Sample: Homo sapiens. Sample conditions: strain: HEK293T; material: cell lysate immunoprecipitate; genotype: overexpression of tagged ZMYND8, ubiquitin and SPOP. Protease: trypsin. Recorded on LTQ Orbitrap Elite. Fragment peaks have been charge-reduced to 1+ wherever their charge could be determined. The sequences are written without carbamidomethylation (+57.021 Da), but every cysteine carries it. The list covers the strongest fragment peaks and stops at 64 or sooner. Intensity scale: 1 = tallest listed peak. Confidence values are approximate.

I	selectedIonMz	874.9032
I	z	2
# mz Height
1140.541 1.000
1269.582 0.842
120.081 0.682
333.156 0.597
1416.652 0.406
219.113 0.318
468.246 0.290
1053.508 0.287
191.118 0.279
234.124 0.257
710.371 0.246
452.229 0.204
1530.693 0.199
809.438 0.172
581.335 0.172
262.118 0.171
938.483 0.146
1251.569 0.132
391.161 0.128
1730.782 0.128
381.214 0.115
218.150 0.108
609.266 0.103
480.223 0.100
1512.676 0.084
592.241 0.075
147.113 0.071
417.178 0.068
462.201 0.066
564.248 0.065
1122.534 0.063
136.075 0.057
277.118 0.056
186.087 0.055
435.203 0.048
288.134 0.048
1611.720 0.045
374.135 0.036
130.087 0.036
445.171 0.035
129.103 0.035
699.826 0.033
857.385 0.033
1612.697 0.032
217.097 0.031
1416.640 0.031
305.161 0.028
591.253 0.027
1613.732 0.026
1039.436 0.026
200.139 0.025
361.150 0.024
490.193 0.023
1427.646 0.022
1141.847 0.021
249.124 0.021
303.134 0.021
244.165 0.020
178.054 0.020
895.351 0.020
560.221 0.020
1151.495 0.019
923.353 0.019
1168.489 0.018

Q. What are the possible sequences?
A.
* FANFESDEVELSYAK, firm

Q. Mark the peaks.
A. y1 147.113, y2 218.150, y3 381.214, y4 468.246, y5 581.335, y6 710.371, y7 809.438, y8 938.483, y9 1053.508, y10 1140.541, y11 1269.582, y12 1416.652, y13 1530.693, b2 219.113, b3 333.156, b4 480.223, b5 609.266, b9 1039.436, b10 1168.489, y1-H2O 129.103, y1-NH3 130.087, y2-H2O 200.139, y10-H2O 1122.534, y11-H2O 1251.569, y12-H2O++ 699.826, y13-H2O 1512.676, b5-H2O 591.253, b5-NH3 592.241, a2 191.118, a3 305.161, a4 452.229, AN internal 186.087, NF-CO internal 234.124, FE-CO internal 249.124, NF internal 262.118, FE internal 277.118, NFE internal 391.161, ANFE internal 462.201, F immonium 120.081, Y immonium 136.075

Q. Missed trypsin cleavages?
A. The peptide contains none.

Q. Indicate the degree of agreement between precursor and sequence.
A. m/z calculated: 874.9043. Resulting error: -1.3 ppm.